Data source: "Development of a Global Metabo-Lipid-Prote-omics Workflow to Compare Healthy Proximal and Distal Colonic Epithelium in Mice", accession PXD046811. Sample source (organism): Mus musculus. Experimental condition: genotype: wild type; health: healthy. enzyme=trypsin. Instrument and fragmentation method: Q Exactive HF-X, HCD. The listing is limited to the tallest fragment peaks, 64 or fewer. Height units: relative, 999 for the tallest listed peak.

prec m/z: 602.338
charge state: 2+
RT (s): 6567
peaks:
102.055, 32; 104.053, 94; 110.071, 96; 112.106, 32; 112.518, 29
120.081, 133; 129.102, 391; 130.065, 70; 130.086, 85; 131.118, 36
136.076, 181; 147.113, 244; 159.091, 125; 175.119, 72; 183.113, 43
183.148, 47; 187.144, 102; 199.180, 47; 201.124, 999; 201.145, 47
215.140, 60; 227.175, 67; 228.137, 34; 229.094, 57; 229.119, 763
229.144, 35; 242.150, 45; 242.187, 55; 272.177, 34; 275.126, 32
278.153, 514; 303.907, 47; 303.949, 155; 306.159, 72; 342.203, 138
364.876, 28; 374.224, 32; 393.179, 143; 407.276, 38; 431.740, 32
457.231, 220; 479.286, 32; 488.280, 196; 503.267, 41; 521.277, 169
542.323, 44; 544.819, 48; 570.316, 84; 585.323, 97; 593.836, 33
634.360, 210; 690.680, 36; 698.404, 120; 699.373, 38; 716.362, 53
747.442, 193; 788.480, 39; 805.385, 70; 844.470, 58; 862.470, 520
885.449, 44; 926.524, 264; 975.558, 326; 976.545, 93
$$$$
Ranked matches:
1) DLLDIIKDMK (confident, 99%)
Mods: none
Monoisotopic mass: 1202.6581 Da
Cleavages seen: 9 of 9
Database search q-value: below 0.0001
Organism: Mus musculus
Residues whose order the peaks leave open: none
Marked peaks: [(104.053, "immonium M"), (129.102, "y_1-H2O"), (130.086, "y_1-NH3"), (147.113, "y_1"), (199.180, "internal LL-CO"), (201.124, "a_2"), (227.175, "internal LL"), (229.119, "b_2"), (242.187, "internal IK"), (278.153, "y_2"), (342.203, "b_3"), (374.224, "y_6^2"), (393.179, "y_3"), (431.740, "y_7^2"), (457.231, "b_4"), (488.280, "y_8^2"), (503.267, "y_4-H2O"), (521.277, "y_4"), (542.323, "a_5"), (544.819, "y_9^2"), (570.316, "b_5"), (634.360, "y_5"), (747.442, "y_6"), (844.470, "y_7-H2O"), (862.470, "y_7"), (926.524, "b_8"), (975.558, "y_8")]